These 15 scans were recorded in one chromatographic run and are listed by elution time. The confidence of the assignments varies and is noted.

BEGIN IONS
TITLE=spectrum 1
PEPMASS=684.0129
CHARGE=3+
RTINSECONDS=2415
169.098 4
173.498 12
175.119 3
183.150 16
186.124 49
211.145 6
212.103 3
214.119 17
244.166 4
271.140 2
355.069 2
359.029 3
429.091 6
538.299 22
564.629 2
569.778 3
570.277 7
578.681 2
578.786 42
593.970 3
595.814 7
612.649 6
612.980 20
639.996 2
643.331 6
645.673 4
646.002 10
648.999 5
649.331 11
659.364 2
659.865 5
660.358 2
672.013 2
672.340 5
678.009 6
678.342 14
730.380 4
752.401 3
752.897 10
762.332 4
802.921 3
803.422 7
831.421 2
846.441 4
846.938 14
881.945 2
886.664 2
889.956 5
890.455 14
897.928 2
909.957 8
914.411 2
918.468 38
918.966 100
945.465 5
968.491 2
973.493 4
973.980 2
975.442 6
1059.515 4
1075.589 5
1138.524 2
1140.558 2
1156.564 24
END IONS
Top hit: NVGSSTGEKN(deam)ERTSVAGTVR
Est. probability: 99%
Competing matches: -
Elemental formula: C81H140N28O34; Matched intensity: 55%; Protein's organism: Homo sapiens; Neutral mass: 2049.017 Da; Order taken from the database: G7-E8, E11-V19
Fragment ions: y1 175.12 | a2 186.12 | b2 214.12 | b3 271.14 | y10++ 538.30 | y17+++ 593.97 | y11++ 595.81 | y18+++ 612.98 | y19+++ 646.00 | y12++ 659.87 | precursor-H2O+++ 678.01 | precursor-NH3+++ 678.34 | y14++ 752.90 | y15++ 803.42 | y16++ 846.94 | y17-NH3++ 881.95 | y17++ 890.46 | y18-H2O++ 909.96 | y18++ 918.97 | y19++ 968.49 | b10 975.44 | y10 1075.59

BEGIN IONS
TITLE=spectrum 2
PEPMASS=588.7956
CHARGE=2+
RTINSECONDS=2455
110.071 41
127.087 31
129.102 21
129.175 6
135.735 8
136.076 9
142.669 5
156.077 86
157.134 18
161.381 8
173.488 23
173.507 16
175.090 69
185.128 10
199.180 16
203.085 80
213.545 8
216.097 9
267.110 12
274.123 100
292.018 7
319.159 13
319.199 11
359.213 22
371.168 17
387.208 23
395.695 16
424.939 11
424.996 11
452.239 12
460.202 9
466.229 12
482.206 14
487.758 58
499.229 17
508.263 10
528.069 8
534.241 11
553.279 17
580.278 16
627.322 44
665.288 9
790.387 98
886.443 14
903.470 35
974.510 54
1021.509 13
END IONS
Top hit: AMAIYKQSQH
Est. probability: 99%
Competing matches: -
Elemental formula: C51H81N15O15S; Matched intensity: 78%; Protein's organism: Homo sapiens; Neutral mass: 1175.577 Da; Order taken from the database: S8-Q9
Fragment ions: immonium H 110.07 | immonium Y 136.08 | y1 156.08 | int. AI-CO 157.13 | a2 175.09 | int. AI 185.13 | b2 203.09 | int. QS 216.10 | y2-NH3 267.11 | b3 274.12 | a4 359.21 | y3 371.17 | b4 387.21 | y6++ 395.70 | y7++ 452.24 | y4-NH3 482.21 | y8++ 487.76 | y4 499.23 | y9++ 553.28 | precursor-NH3++ 580.28 | y5 627.32 | y6 790.39 | y7-NH3 886.44 | y7 903.47 | y8 974.51 | b9 1021.51

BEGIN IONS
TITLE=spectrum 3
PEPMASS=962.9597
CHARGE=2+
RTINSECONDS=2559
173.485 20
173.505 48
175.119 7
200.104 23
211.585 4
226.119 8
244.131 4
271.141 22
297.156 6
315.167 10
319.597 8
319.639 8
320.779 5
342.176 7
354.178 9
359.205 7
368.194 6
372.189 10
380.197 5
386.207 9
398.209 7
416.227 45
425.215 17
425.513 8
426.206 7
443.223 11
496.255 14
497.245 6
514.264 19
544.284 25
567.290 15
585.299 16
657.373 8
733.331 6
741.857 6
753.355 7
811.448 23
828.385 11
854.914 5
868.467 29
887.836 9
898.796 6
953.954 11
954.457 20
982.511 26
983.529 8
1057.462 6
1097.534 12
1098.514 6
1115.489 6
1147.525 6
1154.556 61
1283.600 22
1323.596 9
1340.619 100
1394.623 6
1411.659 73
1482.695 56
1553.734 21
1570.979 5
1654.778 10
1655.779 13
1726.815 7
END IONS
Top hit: AQATAAAGEGDNGPGLQGPSR
Est. probability: 99%
Competing matches: -
Elemental formula: C77H125N27O31; Matched intensity: 81%; Protein's organism: Homo sapiens; Neutral mass: 1923.905 Da; Order taken from the database: A1-Q2, P14-G15, P19-S20
Fragment ions: y1 175.12 | b2 200.10 | int. ATA-H2O 226.12 | int. ATA 244.13 | b3 271.14 | int. ATAA 315.17 | y3-NH3 342.18 | b4-H2O 354.18 | y3 359.21 | b4 372.19 | y4-H2O 398.21 | y4 416.23 | b5-H2O 425.22 | b5-NH3 426.21 | b5 443.22 | b6-H2O 496.26 | b6 514.26 | y5 544.28 | b7-H2O 567.29 | b7 585.30 | y6 657.37 | y16-NH3++ 733.33 | y16++ 741.86 | b9-H2O 753.36 | y8 811.45 | b10 828.39 | y9 868.47 | precursor-H2O++ 953.95 | precursor-NH3++ 954.46 | y10 982.51 | b12 1057.46 | y11 1097.53 | y12 1154.56 | y13 1283.60 | y14-NH3 1323.60 | y14 1340.62 | y15-NH3 1394.62 | y15 1411.66 | y16 1482.70 | y17 1553.73 | y18 1654.78 | y18 M+1 1655.78

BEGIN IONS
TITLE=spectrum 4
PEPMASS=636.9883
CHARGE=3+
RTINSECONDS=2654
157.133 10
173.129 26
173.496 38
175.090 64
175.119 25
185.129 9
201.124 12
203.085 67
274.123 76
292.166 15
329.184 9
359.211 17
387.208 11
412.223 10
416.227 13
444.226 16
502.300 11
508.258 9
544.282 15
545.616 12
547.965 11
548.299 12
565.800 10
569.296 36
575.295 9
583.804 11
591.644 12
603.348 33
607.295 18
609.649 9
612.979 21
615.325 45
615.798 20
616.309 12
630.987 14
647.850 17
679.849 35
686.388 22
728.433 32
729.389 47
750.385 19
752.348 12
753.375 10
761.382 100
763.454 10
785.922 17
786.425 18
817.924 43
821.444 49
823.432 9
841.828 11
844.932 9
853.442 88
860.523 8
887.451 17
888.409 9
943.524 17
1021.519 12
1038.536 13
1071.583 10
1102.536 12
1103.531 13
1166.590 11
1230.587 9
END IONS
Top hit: AMAIYKQSQHM(ox)TEVVR with an M+1 precursor
Est. probability: 99%
Competing matches: -
Elemental formula: C81H134N24O25S2; Matched intensity: 73%; Protein's organism: Homo sapiens; Neutral mass: 1907.943 Da (M+1 peak); Order taken from the database: E13-V15
Fragment ions: int. AI-CO 157.13 | a2 175.09 | y1 175.12 | int. AI 185.13 | b2 203.09 | b3 274.12 | int. YK 292.17 | a4 359.21 | b4 387.21 | y7-CH4SO++ 412.22 | y7++ 444.23 | y4 502.30 | y8++ 508.26 | y13+++ 545.62 | y14+++ 569.30 | y10-CH4SO++ 583.80 | y5 603.35 | y15+++ 612.98 | precursor-CH4SO+++ 615.33 | y10++ 615.80 | precursor-NH3+++ 630.99 | y11-CH4SO++ 647.85 | y11++ 679.85 | y6-CH4SO 686.39 | y6 750.39 | y12++ 761.38 | y13-CH4SO++ 785.92 | y13-CH4SO++ M+1 786.43 | y13++ 817.92 | y14-CH4SO++ 821.44 | y14-NH3++ 844.93 | y14++ 853.44 | y7 887.45 | b9 1021.52 | y9-CH4SO 1038.54 | y9 1102.54 | y9 M+1 1103.53 | y10-CH4SO 1166.59 | y10 1230.59

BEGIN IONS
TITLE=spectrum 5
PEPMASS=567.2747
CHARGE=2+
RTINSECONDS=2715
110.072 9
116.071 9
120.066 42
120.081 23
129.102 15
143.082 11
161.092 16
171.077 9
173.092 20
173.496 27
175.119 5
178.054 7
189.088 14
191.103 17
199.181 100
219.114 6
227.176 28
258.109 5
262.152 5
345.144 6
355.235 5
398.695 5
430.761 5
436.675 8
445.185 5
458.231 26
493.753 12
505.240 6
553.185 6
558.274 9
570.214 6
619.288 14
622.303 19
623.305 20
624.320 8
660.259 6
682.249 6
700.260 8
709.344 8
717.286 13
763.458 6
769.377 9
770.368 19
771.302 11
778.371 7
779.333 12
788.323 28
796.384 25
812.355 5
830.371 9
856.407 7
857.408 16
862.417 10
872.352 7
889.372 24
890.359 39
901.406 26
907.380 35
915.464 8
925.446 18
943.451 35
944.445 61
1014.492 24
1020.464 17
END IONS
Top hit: IIQC(cam)HGSFAT
Est. probability: 99%
Competing matches: -
Elemental formula: C49H76N14O15S; Matched intensity: 50%; Protein's organism: Homo sapiens; Neutral mass: 1132.535 Da; Order taken from the database: H5-G6
Fragment ions: immonium H 110.07 | y1 120.07 | immonium F 120.08 | y2-H2O 173.09 | y2 191.10 | a2 199.18 | int. FA 219.11 | b2 227.18 | b3 355.24 | b7++ 398.70 | y8-H2O++ 445.19 | precursor-H2O++ 558.27 | y6 619.29 | b6 709.34 | b7-H2O 778.37 | b7 796.38 | y8-H2O 889.37 | y8-NH3 890.36 | y8 907.38 | b8-H2O 925.45 | b8 943.45 | b9 1014.49 | y9 1020.46

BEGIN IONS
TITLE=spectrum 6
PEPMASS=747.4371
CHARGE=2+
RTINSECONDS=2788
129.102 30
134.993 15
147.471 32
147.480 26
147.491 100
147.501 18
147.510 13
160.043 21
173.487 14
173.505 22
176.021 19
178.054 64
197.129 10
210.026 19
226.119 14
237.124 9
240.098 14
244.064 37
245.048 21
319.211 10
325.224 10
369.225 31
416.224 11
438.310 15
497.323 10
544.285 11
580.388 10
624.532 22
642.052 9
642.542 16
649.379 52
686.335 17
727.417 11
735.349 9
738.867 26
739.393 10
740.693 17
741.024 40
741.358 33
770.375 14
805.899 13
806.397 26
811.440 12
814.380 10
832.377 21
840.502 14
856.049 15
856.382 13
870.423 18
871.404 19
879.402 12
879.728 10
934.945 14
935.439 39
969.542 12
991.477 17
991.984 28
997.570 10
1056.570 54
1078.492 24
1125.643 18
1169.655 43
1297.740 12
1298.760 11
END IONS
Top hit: PVKLSEITEKPPR
Est. probability: 99%
Competing matches: -
Elemental formula: C67H116N18O20; Matched intensity: 22%; Protein's organism: Homo sapiens; Neutral mass: 1492.860 Da; Order taken from the database: P1-V2, T8-E9, P11-R13
Fragment ions: b2 197.13 | b3 325.22 | y3 369.23 | b4 438.31 | y4 497.32 | y11++ 649.38 | y6 727.42 | y7 840.50 | y8 969.54 | b9 997.57 | y9 1056.57 | b10 1125.64 | y10 1169.66 | y11 1297.74

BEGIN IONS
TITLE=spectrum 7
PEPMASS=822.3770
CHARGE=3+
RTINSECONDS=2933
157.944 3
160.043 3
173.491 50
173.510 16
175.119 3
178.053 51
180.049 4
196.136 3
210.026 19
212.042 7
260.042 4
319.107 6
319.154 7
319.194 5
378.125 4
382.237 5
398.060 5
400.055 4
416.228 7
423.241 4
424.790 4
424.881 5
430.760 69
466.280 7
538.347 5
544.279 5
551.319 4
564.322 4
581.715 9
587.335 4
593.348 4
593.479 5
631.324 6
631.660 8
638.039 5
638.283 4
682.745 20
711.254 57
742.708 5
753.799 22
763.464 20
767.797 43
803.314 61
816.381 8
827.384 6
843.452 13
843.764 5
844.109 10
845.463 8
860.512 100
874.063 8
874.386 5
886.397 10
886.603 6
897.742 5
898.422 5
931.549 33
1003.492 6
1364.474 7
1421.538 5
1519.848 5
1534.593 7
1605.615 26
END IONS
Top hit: C(pyrocam)PHHERC(cam)SDSDGLAPPQHLIR
Est. probability: 40%
Competing matches: -
Neutral mass: 2464.109 Da
Fragment ions: y1 175.12 | b3 378.13 | y6++ 382.24 | y7++ 430.76 | y8++ 466.28 | y4 538.35 | b9++ 581.72 | b11++ 682.75 | b12++ 711.25 | y6 763.46 | b13++ 767.80 | b14++ 803.31 | precursor-H2O+++ 816.38 | y7 860.51 | y8 931.55 | b11 1364.47 | b13 1534.59 | b14 1605.62

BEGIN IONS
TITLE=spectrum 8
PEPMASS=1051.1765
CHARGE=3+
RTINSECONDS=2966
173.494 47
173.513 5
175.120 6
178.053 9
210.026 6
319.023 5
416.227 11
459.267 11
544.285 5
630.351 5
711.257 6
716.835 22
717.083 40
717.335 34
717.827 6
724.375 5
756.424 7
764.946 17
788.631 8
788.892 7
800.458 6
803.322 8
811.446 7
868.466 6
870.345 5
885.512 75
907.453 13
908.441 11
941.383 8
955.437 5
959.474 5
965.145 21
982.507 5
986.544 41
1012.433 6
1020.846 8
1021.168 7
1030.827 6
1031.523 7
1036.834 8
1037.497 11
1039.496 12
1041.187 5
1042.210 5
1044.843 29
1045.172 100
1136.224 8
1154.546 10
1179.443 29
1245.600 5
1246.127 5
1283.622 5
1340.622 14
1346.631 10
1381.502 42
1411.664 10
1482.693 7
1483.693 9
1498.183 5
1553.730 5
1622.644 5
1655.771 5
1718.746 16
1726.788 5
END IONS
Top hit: C(cam)PHHERC(cam)SDSDGLAPPQHLIRVEGNLR with an M+1 precursor
Est. probability: 60%
Competing matches: -
Neutral mass: 3150.508 Da (M+1 peak)
Fragment ions: y1 175.12 | y4 459.27 | b12-NH3++ 711.26 | y13-NH3++ 756.42 | y13++ 764.95 | y14++ 800.46 | y16++ 885.51 | y25+++ 965.15 | y18++ 986.54 | precursor-H2O+++ 1044.84 | precursor-NH3+++ 1045.17 | b9 1179.44 | b23++ 1346.63 | b11 1381.50 | b14 1622.64

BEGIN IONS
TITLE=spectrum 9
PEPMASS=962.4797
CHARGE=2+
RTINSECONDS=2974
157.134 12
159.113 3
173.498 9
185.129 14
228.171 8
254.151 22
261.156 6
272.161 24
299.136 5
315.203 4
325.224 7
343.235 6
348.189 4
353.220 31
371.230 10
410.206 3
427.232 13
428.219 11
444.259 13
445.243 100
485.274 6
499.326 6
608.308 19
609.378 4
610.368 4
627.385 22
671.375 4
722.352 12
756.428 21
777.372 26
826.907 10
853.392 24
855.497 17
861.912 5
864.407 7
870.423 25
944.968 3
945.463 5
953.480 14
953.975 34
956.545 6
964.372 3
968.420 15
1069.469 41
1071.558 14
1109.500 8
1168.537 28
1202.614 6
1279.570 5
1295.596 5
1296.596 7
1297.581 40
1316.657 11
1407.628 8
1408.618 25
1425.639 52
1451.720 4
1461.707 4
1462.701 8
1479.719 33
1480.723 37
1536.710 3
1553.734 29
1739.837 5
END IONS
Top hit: AISVKQEVTDMNYPSNK
Est. probability: 99%
Competing matches: -
Elemental formula: C82H134N22O29S; Matched intensity: 90%; Protein's organism: Homo sapiens; Neutral mass: 1922.945 Da; Order taken from the database: A1-I2, N16-K17
Fragment ions: a2 157.13 | b2 185.13 | int. VK 228.17 | b3-H2O 254.15 | y2 261.16 | b3 272.16 | int. PSN 299.14 | int. SVK 315.20 | a4 343.24 | y3 348.19 | b4-H2O 353.22 | b4 371.23 | y4-H2O 427.23 | y4-NH3 428.22 | y4 445.24 | int. VKQE 485.27 | b5 499.33 | y5 608.31 | b6-H2O 609.38 | b6 627.39 | y6 722.35 | b7 756.43 | y13++ 777.37 | y14++ 826.91 | y7 853.39 | b8 855.50 | y15-NH3++ 861.91 | y15++ 870.42 | precursor-H2O++ 953.48 | precursor-NH3++ 953.98 | b9 956.55 | y8 968.42 | y9 1069.47 | y10 1168.54 | b11 1202.61 | y11-H2O 1279.57 | y11 1297.58 | b12 1316.66 | y12-H2O 1407.63 | y12-NH3 1408.62 | y12 1425.64 | a13 1451.72 | b13-H2O 1461.71 | b13-NH3 1462.70 | b13 1479.72 | b13 M+1 1480.72 | y13-NH3 1536.71 | y13 1553.73 | y15 1739.84

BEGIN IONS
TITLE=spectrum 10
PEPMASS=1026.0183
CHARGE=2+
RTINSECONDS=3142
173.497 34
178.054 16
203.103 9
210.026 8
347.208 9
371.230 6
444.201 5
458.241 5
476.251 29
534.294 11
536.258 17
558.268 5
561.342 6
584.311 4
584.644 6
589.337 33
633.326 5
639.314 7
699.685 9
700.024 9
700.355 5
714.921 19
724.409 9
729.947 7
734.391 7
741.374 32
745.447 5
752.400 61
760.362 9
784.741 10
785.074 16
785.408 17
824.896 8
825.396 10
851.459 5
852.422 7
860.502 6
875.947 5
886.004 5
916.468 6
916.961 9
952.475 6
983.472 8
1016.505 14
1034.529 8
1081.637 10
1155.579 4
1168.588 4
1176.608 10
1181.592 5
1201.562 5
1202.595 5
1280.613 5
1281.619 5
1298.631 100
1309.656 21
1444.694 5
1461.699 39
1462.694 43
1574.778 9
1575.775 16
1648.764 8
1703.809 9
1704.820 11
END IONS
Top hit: FAKEIYPGQFQPSLC(cam)HK with an M+1 precursor
Est. probability: 99%
Competing matches: -
Elemental formula: C95H140N24O25S; Matched intensity: 63%; Protein's organism: Homo sapiens; Neutral mass: 2050.022 Da (M+1 peak); Order taken from the database: F1-A2, G8-Q9, P12-L14, C15-H16
Fragment ions: b3 347.21 | int. KEI 371.23 | y3 444.20 | b4-H2O 458.24 | b4 476.25 | int. KEIY 534.29 | int. PGQFQ 558.27 | a5 561.34 | b5 589.34 | a6 724.41 | b6-H2O 734.39 | y6 741.37 | b6 752.40 | y14++ 852.42 | y15++ 916.47 | b16++ 952.48 | y8 1016.51 | b9 1034.53 | b10 1181.59 | y10 1201.56 | y11-H2O 1280.61 | y11-NH3 1281.62 | y11 1298.63 | b11 1309.66 | y12-NH3 1444.69 | y12 1461.70 | y12 M+1 1462.69 | y13 1574.78 | y13 M+1 1575.78 | y14 1703.81 | y14 M+1 1704.82

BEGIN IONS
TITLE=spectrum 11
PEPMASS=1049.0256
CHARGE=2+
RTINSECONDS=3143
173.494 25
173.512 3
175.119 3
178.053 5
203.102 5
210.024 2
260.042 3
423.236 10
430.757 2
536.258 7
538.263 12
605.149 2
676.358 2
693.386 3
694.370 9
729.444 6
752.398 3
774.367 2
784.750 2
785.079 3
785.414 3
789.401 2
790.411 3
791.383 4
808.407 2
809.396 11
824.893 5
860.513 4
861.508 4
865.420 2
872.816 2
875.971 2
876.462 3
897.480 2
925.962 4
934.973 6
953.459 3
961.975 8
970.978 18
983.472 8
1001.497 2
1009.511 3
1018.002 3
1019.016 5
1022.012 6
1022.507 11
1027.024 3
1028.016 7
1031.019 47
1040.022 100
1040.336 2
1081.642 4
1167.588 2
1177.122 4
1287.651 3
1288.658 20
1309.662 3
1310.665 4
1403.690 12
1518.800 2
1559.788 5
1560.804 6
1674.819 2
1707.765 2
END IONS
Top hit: VEGNLRVEYLDDRN(deam)TFR
Est. probability: 75%
Competing matches: -
Neutral mass: 2096.037 Da
Fragment ions: y1 175.12 | y3 423.24 | y4 538.26 | y5-H2O 676.36 | y5 694.37 | y6-H2O 791.38 | y6 809.40 | b8 897.48 | y15-H2O++ 925.96 | y15++ 934.97 | b16-NH3++ 953.46 | b16++ 961.98 | precursor-H2O++ 1040.02 | b11 1288.66 | b12 1403.69 | b13 1559.79 | b13 M+1 1560.80 | b14 1674.82

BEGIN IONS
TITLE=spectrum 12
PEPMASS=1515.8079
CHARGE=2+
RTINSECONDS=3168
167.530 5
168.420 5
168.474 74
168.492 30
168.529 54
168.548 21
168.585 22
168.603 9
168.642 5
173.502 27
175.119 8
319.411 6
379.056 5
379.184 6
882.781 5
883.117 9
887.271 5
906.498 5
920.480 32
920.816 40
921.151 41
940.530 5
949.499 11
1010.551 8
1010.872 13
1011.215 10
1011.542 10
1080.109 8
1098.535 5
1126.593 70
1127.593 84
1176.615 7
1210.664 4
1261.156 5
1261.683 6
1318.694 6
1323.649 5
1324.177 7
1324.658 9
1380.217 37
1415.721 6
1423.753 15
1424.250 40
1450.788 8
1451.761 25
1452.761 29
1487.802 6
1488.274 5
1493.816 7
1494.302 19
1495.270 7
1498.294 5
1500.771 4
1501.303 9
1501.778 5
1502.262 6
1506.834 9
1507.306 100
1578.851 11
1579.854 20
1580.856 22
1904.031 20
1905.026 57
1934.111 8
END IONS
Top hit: ALPNNTSSSPQPKKKPLDGEYFTLQIR with an M+1 precursor
Est. probability: 60%
Competing matches: -
Neutral mass: 3029.601 Da (M+1 peak)
Fragment ions: y1 175.12 | y7 940.53 | y9 1126.59 | y9 M+1 1127.59 | y12 1451.76 | y12 M+1 1452.76 | b15 1578.85 | y13 1579.85 | y13 M+1 1580.86 | b18 1904.03 | b18 M+1 1905.03

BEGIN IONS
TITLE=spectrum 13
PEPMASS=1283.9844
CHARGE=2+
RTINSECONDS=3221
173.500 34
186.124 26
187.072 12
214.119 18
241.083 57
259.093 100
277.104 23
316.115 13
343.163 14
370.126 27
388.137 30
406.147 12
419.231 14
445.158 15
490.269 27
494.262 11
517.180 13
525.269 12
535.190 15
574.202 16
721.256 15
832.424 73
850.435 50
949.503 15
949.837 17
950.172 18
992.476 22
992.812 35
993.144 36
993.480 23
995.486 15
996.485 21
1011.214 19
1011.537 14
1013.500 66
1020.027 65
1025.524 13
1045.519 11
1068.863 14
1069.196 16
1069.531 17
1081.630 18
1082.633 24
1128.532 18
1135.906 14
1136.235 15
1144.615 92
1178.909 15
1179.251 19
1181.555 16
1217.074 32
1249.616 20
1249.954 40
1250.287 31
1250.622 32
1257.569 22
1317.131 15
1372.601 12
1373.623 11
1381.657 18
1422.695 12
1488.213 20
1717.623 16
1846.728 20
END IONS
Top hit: EPPLADNLYDEDDDDEGEEEEE
Est. probability: 90%
Competing matches: -
Elemental formula: C104H147N23O53; Matched intensity: 38%; Protein's organism: Homo sapiens; Neutral mass: 2565.954 Da; Order taken from the database: E1-L8, D13-E16, G17-E18
Fragment ions: y2-H2O 259.09 | y2 277.10 | int. EGE 316.12 | int. DNL 343.16 | y3-H2O 388.14 | y3 406.15 | b4-H2O 419.23 | int. EGEE 445.16 | b5-H2O 490.27 | int. PPLAD 494.26 | y4-H2O 517.18 | y4 535.19 | y6 721.26 | b8-H2O 832.42 | b8 850.44 | b9-H2O 995.49 | b9-NH3 996.49 | b9 1013.50 | b10 1128.53 | b11 1257.57 | b12 1372.60 | b16 1846.73

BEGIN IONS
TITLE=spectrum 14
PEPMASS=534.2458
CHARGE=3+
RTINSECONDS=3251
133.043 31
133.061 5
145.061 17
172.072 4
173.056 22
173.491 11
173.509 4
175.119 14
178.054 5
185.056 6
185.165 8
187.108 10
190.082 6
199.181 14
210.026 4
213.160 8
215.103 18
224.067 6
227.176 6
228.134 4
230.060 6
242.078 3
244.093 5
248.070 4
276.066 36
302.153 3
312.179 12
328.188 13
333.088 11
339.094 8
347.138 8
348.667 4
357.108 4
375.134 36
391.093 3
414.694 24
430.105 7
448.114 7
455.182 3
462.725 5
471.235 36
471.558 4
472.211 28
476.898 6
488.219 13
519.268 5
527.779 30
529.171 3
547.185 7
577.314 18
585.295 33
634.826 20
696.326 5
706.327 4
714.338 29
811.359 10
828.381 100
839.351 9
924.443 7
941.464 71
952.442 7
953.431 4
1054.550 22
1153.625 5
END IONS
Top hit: GDC(cam)DVIINELC(cam)HR
Est. probability: 99%
Competing matches: -
Elemental formula: C64H105N21O23S2; Matched intensity: 88%; Protein's organism: Homo sapiens; Neutral mass: 1599.716 Da; Order taken from the database: G1-D2
Fragment ions: immonium C(cam) 133.04 | a2 145.06 | b2 173.06 | y1 175.12 | int. VI-CO 185.17 | int. DV-CO 187.11 | int. II-CO 199.18 | int. VI 213.16 | int. DV 215.10 | int. II 227.18 | int. IN 228.13 | int. NE 244.09 | int. DC(cam)-CO 248.07 | int. DC(cam) 276.07 | y2 312.18 | int. DVI 328.19 | b3 333.09 | y5-H2O++ 348.67 | int. C(cam)DV 375.13 | int. DC(cam)D 391.09 | y6++ 414.69 | b4-H2O 430.11 | b4 448.11 | y3-NH3 455.18 | y7-NH3++ 462.73 | y7++ 471.24 | y3 472.21 | y11+++ 476.90 | int. C(cam)DVI 488.22 | y8-NH3++ 519.27 | y8++ 527.78 | b5-H2O 529.17 | b5 547.19 | y9++ 577.31 | y4 585.30 | y10++ 634.83 | y5-H2O 696.33 | y11-NH3++ 706.33 | y5 714.34 | y6-NH3 811.36 | y6 828.38 | y7-NH3 924.44 | y7 941.46 | y8 1054.55 | y9 1153.63

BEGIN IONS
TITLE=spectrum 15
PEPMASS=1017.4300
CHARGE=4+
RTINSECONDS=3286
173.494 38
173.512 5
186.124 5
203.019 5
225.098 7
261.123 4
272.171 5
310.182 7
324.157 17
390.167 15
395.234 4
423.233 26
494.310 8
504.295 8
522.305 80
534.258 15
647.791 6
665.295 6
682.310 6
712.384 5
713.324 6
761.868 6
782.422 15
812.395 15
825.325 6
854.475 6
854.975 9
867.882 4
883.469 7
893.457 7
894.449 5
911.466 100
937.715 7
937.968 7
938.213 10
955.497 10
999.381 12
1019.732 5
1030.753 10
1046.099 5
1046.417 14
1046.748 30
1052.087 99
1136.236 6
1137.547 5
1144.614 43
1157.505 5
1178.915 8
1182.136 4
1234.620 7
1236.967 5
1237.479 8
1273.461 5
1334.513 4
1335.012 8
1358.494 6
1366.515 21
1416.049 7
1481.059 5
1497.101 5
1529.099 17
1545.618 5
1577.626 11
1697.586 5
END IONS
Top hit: HSVVVPYEPPEVGSDC(cam)TTIHYNYM(ox)C(cam)NSSC(cam)MGGMNR with an M+2 precursor
Est. probability: 90%
Competing matches: -
Elemental formula: C168H254N48O58S6; Matched intensity: 63%; Protein's organism: Homo sapiens; Neutral mass: 4065.691 Da (M+2 peak); Order taken from the database: H1-S2, P10-E11, G13-D15, C16-Y21, N22-M24, C25-N26, M30-R35
Fragment ions: b2 225.10 | int. PY 261.12 | b6++ 310.18 | int. EPP 324.16 | int. PYE 390.17 | b4 423.23 | a5 494.31 | b5-H2O 504.30 | b5 522.31 | y6 665.30 | b7 782.42 | y7 825.33 | b16-H2O++ 867.88 | a8 883.47 | b8-H2O 893.46 | b8 911.47 | y9 999.38 | y26+++ 1019.73 | y27+++ 1052.09 | b11 1234.62 | y20++ 1236.97 | y20++ M+1 1237.48 | y11 1273.46 | y23-CH4SO++ 1334.51 | y23-CH4SO++ M+1 1335.01 | y23++ 1366.52 | y24++ 1416.05 | y26-CH4SO++ 1497.10 | y26++ 1529.10 | y27-CH4SO++ 1545.62 | y27++ 1577.63 | y14 1697.59

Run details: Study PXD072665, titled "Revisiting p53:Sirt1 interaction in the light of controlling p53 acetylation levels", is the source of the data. This one is from Homo sapiens. Experimental condition: material: recombinant acetylated p53 with Sirt1; genotype: p53 wild type (tetrameric), acetylated by p300; treatment: Sirt1 deacetylation with NAD+; time: 0 min after Sirt1 addition; extract: ArgC digest. Fragmentation was done with HCD.